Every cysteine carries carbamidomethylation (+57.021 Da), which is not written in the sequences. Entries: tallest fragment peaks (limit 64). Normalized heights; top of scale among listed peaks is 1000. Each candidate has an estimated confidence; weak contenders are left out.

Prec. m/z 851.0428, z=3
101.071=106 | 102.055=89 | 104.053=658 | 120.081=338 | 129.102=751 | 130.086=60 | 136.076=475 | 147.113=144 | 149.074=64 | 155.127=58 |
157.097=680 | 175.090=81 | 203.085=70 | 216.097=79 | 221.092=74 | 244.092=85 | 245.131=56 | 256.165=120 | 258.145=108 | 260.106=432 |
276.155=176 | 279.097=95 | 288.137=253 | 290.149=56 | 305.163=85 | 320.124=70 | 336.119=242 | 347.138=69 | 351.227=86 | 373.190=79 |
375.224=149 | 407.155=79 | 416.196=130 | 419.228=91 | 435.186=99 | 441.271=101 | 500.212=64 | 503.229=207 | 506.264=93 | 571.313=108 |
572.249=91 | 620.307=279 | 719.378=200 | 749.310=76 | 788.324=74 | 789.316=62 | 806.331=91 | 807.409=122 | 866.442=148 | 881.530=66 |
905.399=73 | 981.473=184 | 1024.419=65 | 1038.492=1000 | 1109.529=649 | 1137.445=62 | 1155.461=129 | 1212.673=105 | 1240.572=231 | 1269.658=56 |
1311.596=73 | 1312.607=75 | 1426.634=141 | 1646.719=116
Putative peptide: (carb)-IMQSSSEVGYDAMAGDFVNMVEK (99%)
Modified residues: carbamylation on the N-terminus
Elemental formula: C107H167N27O39S3
Theoretical neutral mass: 2550.1077 Da
Precursor error: -0.4 ppm
Share of listed intensity explained: 85%
Bonds covered: 19 of 22
Neutral mass: 2550.107 Da
Residues the ladder does not order: S5-E7, G9-Y10
Matched peaks: 101.07 Imm-Q, 102.06 Imm-E, 104.05 Imm-M, 120.08 Imm-F, 129.10 a1, 130.09 y1-NH3, 136.08 Imm-Y, 147.11 y1, 157.10 b1, 175.09 internal-AM-CO, 203.09 internal-AM, 216.10 internal-QS, 221.09 internal-GY, 244.09 internal-AGD, 258.15 y2-H2O, 260.11 internal-MQ, 276.16 y2, 279.10 internal-YD, 288.14 b2, 320.12 internal-GDF, 336.12 internal-GYD, 347.14 internal-MQS, 375.22 y3, 407.16 internal-GYDA, 416.20 b3, 435.19 internal-VGYD, 503.23 b4, 506.26 y4, 572.25 b5-H2O, 620.31 y5, 719.38 y6, 788.32 b7-H2O, 806.33 b7, 866.44 y7, 905.40 b8, 981.47 y8, 1038.49 y9, 1109.53 y10, 1240.57 y11, 1311.60 y12, 1312.61 y12 M+1, 1426.63 y13, 1646.72 y15

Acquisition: The sample was sourced from Homo sapiens. Sample details: material: cells; strain: 143B.TK- and its rho0 derivative (mixed); method: SILAC labelling, Q Exactive; silac mix: rho0 cells versus parental 143B.TK- cells. The proteins were cleaved with trypsin. Fragmentation: HCD.